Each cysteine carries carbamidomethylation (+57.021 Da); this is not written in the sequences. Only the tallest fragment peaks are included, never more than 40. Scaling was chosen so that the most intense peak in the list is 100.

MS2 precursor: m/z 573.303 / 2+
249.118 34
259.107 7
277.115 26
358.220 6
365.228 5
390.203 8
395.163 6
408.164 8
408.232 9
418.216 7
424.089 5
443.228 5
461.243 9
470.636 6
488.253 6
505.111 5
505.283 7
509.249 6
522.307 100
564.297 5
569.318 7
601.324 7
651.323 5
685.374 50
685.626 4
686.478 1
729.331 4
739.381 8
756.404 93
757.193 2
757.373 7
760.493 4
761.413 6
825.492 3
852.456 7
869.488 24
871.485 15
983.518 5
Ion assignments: 522.307: y4, 685.374: y5 +Y, 756.404: y6 +A, 869.488: y7 +I, 277.115: b2 +EF, 390.203: b3 +I, 408.232: y3-NH3, 505.283: y4-NH3, 739.381: y6-NH3, 852.456: y7-NH3, 259.107: b2-H2O, 443.228: b4-H2O, 249.118: a2, 564.297: parent-H2O++
Shortlist: {"EFIAYPHLR": "99%"}
PTMs: none
Calculated monoisotopic mass: 1144.6029 Da
Share of listed intensity explained: 73%
Bond coverage: 4 of 8
Precursor neutral mass: 1144.591 Da
Cleavage: one end was not made by the enzyme

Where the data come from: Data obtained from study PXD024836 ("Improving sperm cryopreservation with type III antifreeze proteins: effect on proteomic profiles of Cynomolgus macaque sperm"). Sample details: organism: Macaca fascicularis; material: sperm. Digestion enzyme: trypsin. Acquisition was done on timsTOF Pro.